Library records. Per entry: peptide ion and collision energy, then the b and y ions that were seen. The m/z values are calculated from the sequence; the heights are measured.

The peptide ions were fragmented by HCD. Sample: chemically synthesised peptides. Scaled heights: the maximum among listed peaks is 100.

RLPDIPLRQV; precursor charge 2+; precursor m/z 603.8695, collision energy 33
118.086 2 y1
246.145 3 y2
270.192 12 b2
346.708 3 b6²⁺
367.245 3 b3
402.246 2 y3
469.277 3 y8²⁺
481.301 32 b8²⁺
482.272 100 b4
525.819 1 y9²⁺
545.330 7 b9²⁺
595.356 95 b5
612.383 19 y5
692.409 2 b6
725.467 86 y6
805.493 10 b7
840.494 3 y7
937.547 30 y8
1050.631 11 y9

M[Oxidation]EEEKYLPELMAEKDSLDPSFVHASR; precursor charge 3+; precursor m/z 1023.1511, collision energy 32
175.119 11 y1
262.151 6 y2
277.085 13 b2
333.188 6 y3
406.128 12 b3
450.738 7 y8²⁺
470.247 11 y4
535.170 5 b4
569.315 6 y5
583.258 4 b9²⁺
639.800 5 b10²⁺
663.265 2 b5
716.384 4 y6
729.870 6 y13²⁺
794.392 4 y14²⁺
803.416 3 y7
826.329 7 b6
829.910 3 y15²⁺
895.431 4 y16²⁺
900.469 100 y8
926.921 4 b15²⁺
939.413 13 b7
951.973 2 y17²⁺
1015.496 20 y9
1016.494 7 y18²⁺
1036.466 2 b8
1065.020 16 y19²⁺
1084.492 6 b18²⁺
1121.562 8 y20²⁺
1128.580 7 y10
1203.094 5 y21²⁺
1215.612 11 y11
1267.141 3 y22²⁺
1278.592 4 b10
1330.639 17 y12
1331.663 12 y23²⁺
1458.734 7 y13
1587.776 3 y14
1658.813 5 y15

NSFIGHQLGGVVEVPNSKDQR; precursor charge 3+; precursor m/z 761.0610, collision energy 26
175.119 4 y1
202.082 4 b2
303.178 38 y2
349.151 17 b3
422.717 50 y7²⁺
462.235 4 b4
472.251 21 y8²⁺
506.254 4 b10²⁺
536.773 4 y9²⁺
555.788 17 b11²⁺
586.307 4 y10²⁺
605.322 12 b12²⁺
669.844 25 b13²⁺
747.374 4 y6
749.405 4 y14²⁺
784.374 4 b7
813.434 4 y15²⁺
844.427 100 y7
881.963 4 y16²⁺
897.458 12 b8
910.474 25 y17²⁺
943.496 8 y8
967.016 8 y18²⁺
990.003 29 b19²⁺
1011.501 8 b10
1072.538 17 y9
1110.569 21 b11
1209.637 8 b12
1338.680 12 b13
1437.749 12 b14

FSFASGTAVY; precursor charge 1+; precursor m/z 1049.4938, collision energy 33
182.081 15 y1
235.108 100 b2
281.150 38 y2
382.176 87 b3
453.213 85 b4
540.245 28 b5
597.267 26 b6
698.314 43 b7
769.352 64 b8
868.420 11 b9

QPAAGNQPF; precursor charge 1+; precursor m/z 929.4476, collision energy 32
166.086 35 y1
226.119 12 b2
263.139 100 y2
297.156 22 b3
368.193 9 b4
391.198 10 y3
539.257 54 b6
667.316 21 b7

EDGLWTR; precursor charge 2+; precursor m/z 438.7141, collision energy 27
175.119 11 y1
245.077 3 b2
276.167 40 y2
288.169 2 y4²⁺
302.098 5 b3
462.246 100 y3
575.330 5 y4
632.352 24 y5
747.378 7 y6

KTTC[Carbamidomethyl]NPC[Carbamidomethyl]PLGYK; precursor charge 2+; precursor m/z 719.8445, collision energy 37
147.113 36 y1
230.150 10 b2
310.176 25 y2
351.666 10 b6²⁺
367.198 58 y3
480.282 8 y4
491.228 7 b4
577.334 100 y5
605.271 16 b5
702.324 9 b6
737.365 14 y6
834.418 87 y7
862.355 26 b7
948.461 20 y8
1072.491 5 b9
1108.491 14 y9
1129.513 12 b10
1209.539 23 y10
1292.576 2 b11
1310.587 20 y11